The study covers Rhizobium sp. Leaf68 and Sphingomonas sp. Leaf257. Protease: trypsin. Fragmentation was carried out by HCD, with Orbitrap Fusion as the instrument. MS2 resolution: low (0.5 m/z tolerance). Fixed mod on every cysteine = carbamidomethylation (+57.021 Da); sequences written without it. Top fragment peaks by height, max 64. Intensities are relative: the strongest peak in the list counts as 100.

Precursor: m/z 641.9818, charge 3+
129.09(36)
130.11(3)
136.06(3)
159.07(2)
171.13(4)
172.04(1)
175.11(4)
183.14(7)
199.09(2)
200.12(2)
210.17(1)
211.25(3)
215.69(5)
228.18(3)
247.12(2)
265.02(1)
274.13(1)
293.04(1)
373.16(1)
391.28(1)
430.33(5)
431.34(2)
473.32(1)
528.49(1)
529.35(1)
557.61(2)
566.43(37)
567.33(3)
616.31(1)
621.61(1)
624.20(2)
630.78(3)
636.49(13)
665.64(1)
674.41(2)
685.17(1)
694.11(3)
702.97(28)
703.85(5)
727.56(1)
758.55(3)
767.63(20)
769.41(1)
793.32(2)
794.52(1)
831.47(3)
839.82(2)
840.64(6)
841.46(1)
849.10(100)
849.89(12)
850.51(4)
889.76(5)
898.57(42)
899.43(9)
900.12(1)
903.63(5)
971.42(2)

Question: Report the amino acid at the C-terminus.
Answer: Arginine (R).

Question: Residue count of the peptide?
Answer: It has 16 residues.

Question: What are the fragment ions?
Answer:
175.11  y1+ +R
430.33  y3+ +RV
215.69  y3++
702.97  y12++
767.63  y13++ +E
849.10  y14++ +Y
898.57  y15++ +V
228.18  b2+ +KV
758.55  y13-H2O++
211.25  b2-NH3+
566.43  y9++ or y14+++
136.06  immonium Y
431.34  y3+ iso1

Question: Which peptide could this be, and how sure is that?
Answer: KVYEGTDWSNQADRVR (99%)

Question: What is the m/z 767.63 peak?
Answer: m/z 767.63 is identified as y13++, representing the last 13 residues (EGTDWSNQADRVR), charge 2+.

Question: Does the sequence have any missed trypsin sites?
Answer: 2 altogether: after K1 and R14.